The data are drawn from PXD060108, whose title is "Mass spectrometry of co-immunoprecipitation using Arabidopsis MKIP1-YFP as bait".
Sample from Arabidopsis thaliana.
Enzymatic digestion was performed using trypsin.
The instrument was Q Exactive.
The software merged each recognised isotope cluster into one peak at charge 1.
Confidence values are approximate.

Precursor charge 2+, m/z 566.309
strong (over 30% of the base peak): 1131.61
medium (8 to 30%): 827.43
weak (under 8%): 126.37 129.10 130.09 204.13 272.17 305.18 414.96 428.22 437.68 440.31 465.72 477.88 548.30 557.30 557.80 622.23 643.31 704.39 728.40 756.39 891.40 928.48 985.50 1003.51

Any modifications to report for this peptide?
No modification to report.

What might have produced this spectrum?
RGVDQSIATGK, probability 99%

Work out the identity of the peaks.
204.13 y_2, 305.18 y_3, 704.39 y_7, 428.22 b_4, 643.31 b_6, 756.39 b_7, 827.43 b_8, 928.48 b_9, 985.50 b_10, 129.10 y_1-H2O, 130.09 y_1-NH3, 728.40 a_7, 557.30 precursor-H2O++, 557.80 precursor-NH3++, 1131.61 precursor

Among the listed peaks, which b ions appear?
b4, b6, b7, b8, b9 and b10.

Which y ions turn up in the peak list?
y2, y3 and y7.